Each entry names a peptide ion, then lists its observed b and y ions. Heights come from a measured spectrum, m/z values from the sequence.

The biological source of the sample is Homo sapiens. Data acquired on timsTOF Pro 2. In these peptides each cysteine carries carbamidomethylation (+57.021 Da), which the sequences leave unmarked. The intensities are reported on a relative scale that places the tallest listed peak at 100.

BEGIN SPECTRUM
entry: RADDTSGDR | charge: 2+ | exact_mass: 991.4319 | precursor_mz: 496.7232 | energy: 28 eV
347.167 ... 61 y3
458.199 ... 28 b4
535.247 ... 100 y5
559.247 ... 25 b5
646.279 ... 51 b6
650.274 ... 27 y6
765.301 ... 27 y7
818.328 ... 26 b8
836.338 ... 26 y8
END SPECTRUM

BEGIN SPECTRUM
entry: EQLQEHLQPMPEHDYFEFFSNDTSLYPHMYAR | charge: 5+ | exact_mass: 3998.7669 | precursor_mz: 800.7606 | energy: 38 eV
258.108 ... 31 b2
339.163 ... 92 y5++
371.193 ... 67 b3
387.689 ... 74 y6++
409.219 ... 12 y3
469.221 ... 54 y7++
540.260 ... 61 y4
552.278 ... 40 b9++
569.279 ... 75 y9++
619.803 ... 77 y10++
677.316 ... 71 y11++
677.319 ... 51 y5
734.338 ... 74 y12++
765.353 ... 35 b6
774.372 ... 100 y6
777.854 ... 51 y13++
851.388 ... 56 y14++
878.437 ... 60 b7
924.922 ... 88 y15++
937.435 ... 67 y7
938.420 ... 69 b15++
989.444 ... 12 y16++
1076.476 ... 34 b17++
1238.599 ... 34 y10
END SPECTRUM

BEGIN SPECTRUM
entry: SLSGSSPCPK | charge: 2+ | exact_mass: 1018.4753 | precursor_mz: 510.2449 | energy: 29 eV
244.166 ... 71 y2
288.155 ... 54 b3
404.196 ... 70 y3
432.209 ... 35 b5
501.249 ... 95 y4
588.281 ... 68 y5
675.313 ... 17 y6
732.334 ... 35 y7
819.367 ... 100 y8
END SPECTRUM

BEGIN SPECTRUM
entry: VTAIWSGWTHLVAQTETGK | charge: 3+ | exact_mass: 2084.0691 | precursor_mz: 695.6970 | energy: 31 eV
201.123 ... 56 b2
272.160 ... 25 b3
305.182 ... 12 y3
385.245 ... 74 b4
434.225 ... 37 y4
535.272 ... 11 y5
542.293 ... 29 y10++
571.324 ... 42 b5
663.331 ... 38 y6
685.857 ... 48 y12++
711.880 ... 24 b13++
714.367 ... 61 y13++
715.377 ... 32 b7
734.368 ... 22 y7
757.884 ... 37 y14++
833.436 ... 27 y8
850.923 ... 100 y15++
907.465 ... 47 y16++
942.984 ... 56 y17++
946.520 ... 20 y9
993.508 ... 55 y18++
1083.579 ... 29 y10
1184.627 ... 27 y11
END SPECTRUM

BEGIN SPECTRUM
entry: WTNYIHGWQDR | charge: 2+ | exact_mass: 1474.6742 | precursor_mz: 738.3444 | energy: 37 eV
290.146 ... 18 y2
402.177 ... 51 b3
418.204 ... 47 y3
565.241 ... 37 b4
604.284 ... 30 y4
661.305 ... 100 y5
678.325 ... 30 b5
798.364 ... 83 y6
815.383 ... 18 b6
872.405 ... 9 b7
911.448 ... 57 y7
1074.512 ... 17 y8
1188.554 ... 26 y9
END SPECTRUM

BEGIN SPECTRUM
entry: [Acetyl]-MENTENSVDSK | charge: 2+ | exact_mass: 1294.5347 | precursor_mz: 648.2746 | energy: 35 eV
234.145 ... 75 y2
303.101 ... 100 b2
349.172 ... 75 y3
417.144 ... 54 b3
448.240 ... 72 y4
518.192 ... 41 b4
535.272 ... 41 y5
647.234 ... 16 b5
649.315 ... 97 y6
778.358 ... 57 y7
879.405 ... 84 y8
993.448 ... 72 y9
1122.491 ... 33 y10
END SPECTRUM

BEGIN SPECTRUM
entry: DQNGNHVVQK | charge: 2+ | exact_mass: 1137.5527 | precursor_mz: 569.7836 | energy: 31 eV
244.093 ... 100 b2
275.171 ... 74 y2
374.240 ... 57 y3
473.308 ... 92 y4
529.200 ... 74 b5
610.367 ... 91 y5
724.410 ... 21 y6
781.432 ... 64 y7
END SPECTRUM